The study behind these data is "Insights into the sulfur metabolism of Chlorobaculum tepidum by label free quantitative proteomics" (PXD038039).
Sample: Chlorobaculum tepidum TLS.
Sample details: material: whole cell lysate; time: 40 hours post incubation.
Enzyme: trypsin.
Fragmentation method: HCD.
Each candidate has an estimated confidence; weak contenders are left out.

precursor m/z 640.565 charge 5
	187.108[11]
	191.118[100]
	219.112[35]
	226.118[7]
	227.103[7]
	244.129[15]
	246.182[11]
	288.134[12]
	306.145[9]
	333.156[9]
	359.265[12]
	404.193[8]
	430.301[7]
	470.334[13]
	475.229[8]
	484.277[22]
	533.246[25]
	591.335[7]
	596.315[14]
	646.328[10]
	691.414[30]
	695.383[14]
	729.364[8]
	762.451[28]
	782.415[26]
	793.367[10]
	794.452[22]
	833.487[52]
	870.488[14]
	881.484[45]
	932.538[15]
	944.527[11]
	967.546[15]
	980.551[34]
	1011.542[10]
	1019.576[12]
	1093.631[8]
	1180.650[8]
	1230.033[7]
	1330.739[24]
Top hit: AFSVGLRPGDVVISVDKKPVDSVAAFNAIVK
Match confidence: probable, 90%
Mods: none | Theoretical neutral mass: 3197.7812 Da | Share of listed intensity explained: 52% | Taxon: Chlorobaculum tepidum | Observed mass: 3197.789 Da | Order taken from the database: A1-F2, V4-I13, S14-K18, P19-V23, F26-N27, V30-K31
Fragment matches: 191.118 a2 | 833.487 y8 | 219.112 b2 | 691.414 y6 | 762.451 y7 | 1330.739 y13 | 244.129 int DK | 288.134 b3-H2O | 359.265 y3 | 187.108 int SV | 944.527 y18++ | 246.182 y2 | 306.145 b3 | 333.156 int AFN | 404.193 int AAFN | 1180.650 b12-H2O | 430.301 y4